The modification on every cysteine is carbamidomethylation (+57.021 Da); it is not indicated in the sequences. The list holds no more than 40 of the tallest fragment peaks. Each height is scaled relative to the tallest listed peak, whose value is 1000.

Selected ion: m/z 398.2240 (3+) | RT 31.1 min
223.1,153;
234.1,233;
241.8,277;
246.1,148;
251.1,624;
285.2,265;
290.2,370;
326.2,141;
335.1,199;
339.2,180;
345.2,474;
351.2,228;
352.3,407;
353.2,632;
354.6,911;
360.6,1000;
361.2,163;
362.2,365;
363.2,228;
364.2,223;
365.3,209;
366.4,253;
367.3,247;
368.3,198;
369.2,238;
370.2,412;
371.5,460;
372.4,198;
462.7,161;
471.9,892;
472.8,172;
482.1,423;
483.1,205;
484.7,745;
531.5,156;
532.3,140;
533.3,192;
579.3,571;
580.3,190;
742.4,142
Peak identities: 360.6 is y9 3+; 471.9 is y8 2+; 251.1 is b2; 579.3 is y5; 345.2 is y3; 371.5 is y6 2+; 482.1 is y4; 290.2 is y5 2+; 241.8 is y4 2+; 580.3 is y5 isotope; 223.1 is a2; 246.1 is y2; 742.4 is y6
Leading candidate: LHSIYPHVAR
Reliability: 99%
Formula: C55H85N17O13
Mass error: -0.9 ppm
Matched intensity: 43%
Cleavages seen: 7 of 9
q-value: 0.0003
Protein match: TerD domain-containing protein (TCDM_10420, V5B2Y1)
Organism: Trypanosoma cruzi
Neutral mass: 1191.650 Da
Residues whose order the peaks leave open: S3-I4, A9-R10

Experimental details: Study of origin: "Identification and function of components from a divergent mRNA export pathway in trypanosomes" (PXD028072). The sample derives from Trypanosoma cruzi Dm28c. Conditions of this sample: strain: Dm28c; genotype: wild type. The protease used was trypsin. The mass spectrometer was LTQ Orbitrap XL ETD. Fragment m/z values are accurate only to about 0.5.